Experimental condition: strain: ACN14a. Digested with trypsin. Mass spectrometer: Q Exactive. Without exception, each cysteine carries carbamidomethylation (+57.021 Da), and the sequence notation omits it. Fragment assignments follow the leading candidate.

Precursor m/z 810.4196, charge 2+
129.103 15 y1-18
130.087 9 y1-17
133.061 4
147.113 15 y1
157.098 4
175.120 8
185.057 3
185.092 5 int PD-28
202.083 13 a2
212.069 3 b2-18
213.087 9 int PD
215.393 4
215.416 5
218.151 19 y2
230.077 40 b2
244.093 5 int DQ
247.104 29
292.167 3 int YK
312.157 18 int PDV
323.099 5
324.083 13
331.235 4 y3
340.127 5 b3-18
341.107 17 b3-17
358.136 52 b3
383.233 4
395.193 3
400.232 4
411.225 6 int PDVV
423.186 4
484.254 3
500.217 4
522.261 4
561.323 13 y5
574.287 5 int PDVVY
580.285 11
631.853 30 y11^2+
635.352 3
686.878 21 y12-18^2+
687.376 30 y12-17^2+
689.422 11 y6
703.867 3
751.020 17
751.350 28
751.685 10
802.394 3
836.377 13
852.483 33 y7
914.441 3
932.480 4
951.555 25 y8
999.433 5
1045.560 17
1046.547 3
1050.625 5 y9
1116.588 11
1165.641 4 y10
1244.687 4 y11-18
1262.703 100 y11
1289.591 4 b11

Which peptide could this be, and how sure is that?
1. NDQPDVVYKTEIAK [firm, 99%]

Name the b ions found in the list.
b2, b3 and b11.